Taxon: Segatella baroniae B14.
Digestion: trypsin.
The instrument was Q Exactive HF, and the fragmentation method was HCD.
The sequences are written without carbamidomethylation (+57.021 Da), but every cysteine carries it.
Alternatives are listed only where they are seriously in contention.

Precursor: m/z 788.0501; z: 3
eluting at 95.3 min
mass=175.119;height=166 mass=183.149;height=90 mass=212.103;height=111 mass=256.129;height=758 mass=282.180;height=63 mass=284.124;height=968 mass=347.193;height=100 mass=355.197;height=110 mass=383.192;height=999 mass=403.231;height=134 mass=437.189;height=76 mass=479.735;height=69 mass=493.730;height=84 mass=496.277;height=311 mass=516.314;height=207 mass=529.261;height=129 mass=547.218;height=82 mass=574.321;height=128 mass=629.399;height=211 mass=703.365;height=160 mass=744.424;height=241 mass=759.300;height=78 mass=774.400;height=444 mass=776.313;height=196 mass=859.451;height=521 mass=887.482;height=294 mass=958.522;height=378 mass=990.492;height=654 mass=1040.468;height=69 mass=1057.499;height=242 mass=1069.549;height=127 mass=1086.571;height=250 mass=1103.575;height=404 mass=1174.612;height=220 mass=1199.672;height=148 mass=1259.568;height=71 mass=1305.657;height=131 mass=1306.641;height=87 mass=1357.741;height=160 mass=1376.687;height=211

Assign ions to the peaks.
175.119 y1
403.231 y3
516.314 y4
629.399 y5
744.424 y6
859.451 y7
990.492 y8
1103.575 y9
1174.612 y10
1305.657 y11
1376.687 y12
776.313 b7
1057.499 b10
1259.568 b12
547.218 b5-H2O
759.300 b7-NH3
1040.468 b10-NH3
212.103 int NP
282.180 int PIA

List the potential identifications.
EGYTNPNPIAMALMDDILLDR
Confidence: almost certain
Alternative assignments: n/a

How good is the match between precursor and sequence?
Against the calculated m/z of 788.0521, the error is -2.5 ppm.

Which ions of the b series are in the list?
b7, b10 and b12.

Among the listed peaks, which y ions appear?
y1, y3, y4, y5, y6, y7, y8, y9, y10, y11 and y12.